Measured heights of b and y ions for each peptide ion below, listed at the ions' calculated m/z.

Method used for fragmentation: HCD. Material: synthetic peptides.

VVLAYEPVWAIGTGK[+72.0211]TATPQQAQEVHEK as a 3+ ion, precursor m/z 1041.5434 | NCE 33
- 147.11 [17] = y1
- 199.14 [100] = b2
- 207.11 [11] = y3²⁺
- 276.16 [9] = y2
- 312.23 [50] = b3
- 383.27 [22] = b4
- 413.21 [26] = y3
- 512.28 [14] = y4
- 641.33 [9] = y5
- 675.37 [9] = b6
- 840.42 [15] = y7
- 862.43 [9] = y15²⁺
- 1033.53 [9] = y19²⁺
- 1193.59 [42] = y10
- 1466.72 [15] = y13

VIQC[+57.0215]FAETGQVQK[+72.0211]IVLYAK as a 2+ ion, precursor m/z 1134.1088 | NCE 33
- 147.11 [32] = y1
- 213.16 [55] = b2
- 218.15 [67] = y2
- 341.22 [68] = b3
- 381.21 [94] = y3
- 494.30 [100] = y4
- 593.37 [80] = y5
- 706.45 [53] = y6
- 906.57 [32] = y7
- 1034.62 [37] = y8
- 1133.69 [22] = y9
- 1261.75 [12] = y10
- 1318.77 [55] = y11
- 1419.82 [56] = y12
- 1548.86 [37] = y13
- 1619.90 [31] = y14
- 1766.97 [12] = y15

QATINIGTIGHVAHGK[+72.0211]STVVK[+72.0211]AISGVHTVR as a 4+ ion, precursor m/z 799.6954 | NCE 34
- 175.12 [40] = y1
- 200.10 [17] = b2
- 274.19 [5] = y2
- 301.15 [19] = b3
- 375.24 [13] = y3
- 378.21 [16] = y7²⁺
- 414.23 [10] = b4
- 470.27 [9] = y9²⁺
- 512.29 [27] = y4
- 570.33 [7] = y10²⁺
- 668.38 [36] = y6
- 669.40 [9] = y12²⁺
- 755.42 [100] = y7
- 799.43 [16] = b8
- 835.95 [6] = b16²⁺
- 868.50 [54] = y8
- 939.54 [74] = y9
- 960.54 [22] = y17²⁺
- 1029.06 [23] = b20²⁺
- 1139.65 [43] = y10
- 1142.63 [6] = y21²⁺
- 1238.72 [22] = y11
- 1278.21 [8] = y24²⁺

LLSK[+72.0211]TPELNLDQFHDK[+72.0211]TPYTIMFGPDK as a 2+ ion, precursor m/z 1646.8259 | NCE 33
- 147.11 [8] = y1
- 227.18 [14] = b2
- 262.14 [13] = y2
- 314.21 [10] = b3
- 359.19 [34] = y3
- 416.21 [100] = y4
- 563.28 [66] = y5
- 615.37 [12] = b5
- 694.32 [75] = y6
- 807.41 [18] = y7
- 908.45 [20] = y8
- 1168.57 [55] = y10
- 1226.60 [13] = y20²⁺
- 1269.62 [14] = y11
- 1296.70 [7] = b11
- 1339.64 [32] = y22²⁺
- 1469.73 [12] = y12
- 1584.76 [12] = y13
- 1721.82 [11] = y14

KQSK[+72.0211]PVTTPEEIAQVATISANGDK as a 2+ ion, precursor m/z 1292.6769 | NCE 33
- 257.16 [17] = b2
- 319.16 [17] = y3
- 344.19 [11] = b3
- 433.20 [26] = y4
- 504.24 [26] = y5
- 544.31 [60] = b4
- 591.27 [100] = y6
- 704.36 [27] = y7
- 740.43 [28] = b6
- 805.41 [50] = y8
- 841.48 [15] = b7
- 854.96 [10] = b15²⁺
- 876.44 [50] = y9
- 942.53 [29] = b8
- 975.51 [23] = y10
- 1103.57 [22] = y11
- 1174.61 [22] = y12
- 1219.62 [11] = b23²⁺
- 1416.73 [11] = y14
- 1642.83 [54] = y16
- 1743.88 [15] = y17
- 1844.92 [21] = y18

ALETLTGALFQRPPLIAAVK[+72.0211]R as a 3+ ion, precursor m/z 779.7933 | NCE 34
- 175.12 [15] = y1
- 185.13 [38] = b2
- 314.17 [9] = b3
- 375.24 [3] = y2
- 415.22 [12] = b4
- 518.83 [5] = y9²⁺
- 528.30 [3] = b5
- 545.34 [1] = y4
- 596.88 [8] = y10²⁺
- 616.38 [6] = y5
- 660.91 [9] = y11²⁺
- 686.37 [1] = b7
- 729.46 [5] = y6
- 734.44 [29] = y12²⁺
- 757.41 [2] = b8
- 790.99 [26] = y13²⁺
- 826.50 [16] = y14²⁺
- 855.01 [70] = y15²⁺
- 897.02 [5] = b17²⁺
- 905.54 [100] = y16²⁺
- 939.60 [4] = y8
- 962.08 [31] = y17²⁺
- 1012.60 [37] = y18²⁺
- 1036.65 [35] = y9
- 1077.13 [25] = y19²⁺

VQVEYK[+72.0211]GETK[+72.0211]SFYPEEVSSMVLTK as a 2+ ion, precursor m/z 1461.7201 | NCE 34
- 147.11 [11] = y1
- 228.13 [81] = b2
- 248.16 [23] = y2
- 327.20 [27] = b3
- 361.24 [22] = y3
- 456.25 [23] = b4
- 460.31 [23] = y4
- 591.35 [13] = y5
- 619.31 [10] = b5
- 678.39 [17] = y6
- 765.42 [43] = y7
- 819.42 [16] = b6
- 864.49 [15] = y8
- 876.45 [5] = b7
- 993.53 [12] = y9
- 1005.49 [7] = b8
- 1219.62 [100] = y11
- 1382.69 [35] = y12
- 1529.76 [9] = y13
- 1616.79 [27] = y14
- 1816.90 [9] = y15
- 1917.95 [7] = y16

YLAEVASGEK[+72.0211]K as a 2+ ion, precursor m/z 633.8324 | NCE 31
- 147.11 [10] = y1
- 277.15 [88] = b2
- 310.67 [1] = y5²⁺
- 347.23 [32] = y2
- 348.19 [27] = b3
- 395.72 [1] = y7²⁺
- 460.24 [1] = y8²⁺
- 476.27 [3] = y3
- 477.23 [16] = b4
- 495.76 [1] = y9²⁺
- 533.29 [23] = y4
- 576.30 [4] = b5
- 620.32 [43] = y5
- 647.34 [1] = b6
- 691.36 [76] = y6
- 734.37 [1] = b7
- 790.43 [45] = y7
- 919.47 [33] = y8
- 990.51 [100] = y9
- 1103.59 [8] = y10

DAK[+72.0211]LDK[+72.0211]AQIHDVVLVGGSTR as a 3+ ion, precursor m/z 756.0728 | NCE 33
- 175.12 [16] = y1
- 187.07 [9] = b2
- 276.17 [2] = y2
- 363.20 [4] = y3
- 387.19 [100] = b3
- 420.22 [7] = y4
- 477.24 [52] = y5
- 500.27 [4] = b4
- 576.31 [33] = y6
- 615.30 [4] = b5
- 689.39 [44] = y7
- 788.46 [41] = y8
- 845.95 [1] = b14²⁺
- 924.00 [2] = b16²⁺

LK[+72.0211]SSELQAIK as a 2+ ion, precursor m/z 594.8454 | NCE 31
- 147.11 [17] = y1
- 260.20 [8] = y2
- 309.16 [1] = b5²⁺
- 314.21 [35] = b2
- 331.23 [11] = y3
- 365.70 [1] = b6²⁺
- 401.24 [7] = b3
- 429.73 [1] = b7²⁺
- 459.29 [5] = y4
- 465.25 [1] = b8²⁺
- 521.79 [1] = b9²⁺
- 538.30 [11] = y9²⁺
- 572.38 [7] = y5
- 617.31 [4] = b5
- 701.42 [5] = y6
- 730.40 [2] = b6
- 788.45 [15] = y7
- 858.46 [3] = b7
- 875.48 [100] = y8
- 929.49 [3] = b8
- 1042.58 [1] = b9
- 1075.60 [12] = y9

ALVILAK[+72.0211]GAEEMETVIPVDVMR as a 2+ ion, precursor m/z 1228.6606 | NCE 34
- 175.12 [10] = y1
- 185.13 [12] = b2
- 284.20 [28] = b3
- 306.16 [4] = y2
- 397.28 [19] = b4
- 405.23 [27] = y3
- 510.36 [9] = b5
- 520.25 [7] = y4
- 581.40 [8] = b6
- 584.33 [1] = b11²⁺
- 619.32 [1] = y5
- 716.38 [100] = y6
- 781.52 [7] = b7
- 829.46 [30] = y7
- 838.54 [4] = b8
- 909.58 [3] = b9
- 928.53 [7] = y8
- 1029.58 [12] = y9
- 1038.62 [2] = b10
- 1141.60 [1] = b21²⁺
- 1158.62 [8] = y10
- 1167.66 [3] = b11
- 1289.66 [11] = y11
- 1298.70 [1] = b12
- 1418.70 [9] = y12
- 1547.74 [8] = y13
- 1618.78 [6] = y14
- 1675.80 [25] = y15
- 1875.92 [7] = y16
- 1946.96 [5] = y17